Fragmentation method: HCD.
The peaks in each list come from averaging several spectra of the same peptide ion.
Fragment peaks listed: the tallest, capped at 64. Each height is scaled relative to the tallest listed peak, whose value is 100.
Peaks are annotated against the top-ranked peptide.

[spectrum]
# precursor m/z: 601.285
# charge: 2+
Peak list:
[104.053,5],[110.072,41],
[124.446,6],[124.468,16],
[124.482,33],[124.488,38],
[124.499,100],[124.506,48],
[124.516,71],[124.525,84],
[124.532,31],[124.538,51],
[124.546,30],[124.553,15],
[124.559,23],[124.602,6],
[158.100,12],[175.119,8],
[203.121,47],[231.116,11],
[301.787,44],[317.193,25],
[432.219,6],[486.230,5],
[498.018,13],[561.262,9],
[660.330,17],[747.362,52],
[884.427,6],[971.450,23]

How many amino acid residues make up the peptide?
11 residues.

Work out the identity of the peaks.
{"immonium M": 104.05, "immonium H": 110.07, "y1": 175.12, "a2": 203.12, "b2": 231.12, "y3": 317.19, "y4": 432.22, "y9²⁺": 486.23, "y5": 561.26, "y6": 660.33, "y7": 747.36, "y8": 884.43, "y9": 971.45}

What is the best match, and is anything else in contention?
MVSHSVEDAAR
Confidence in the match: very high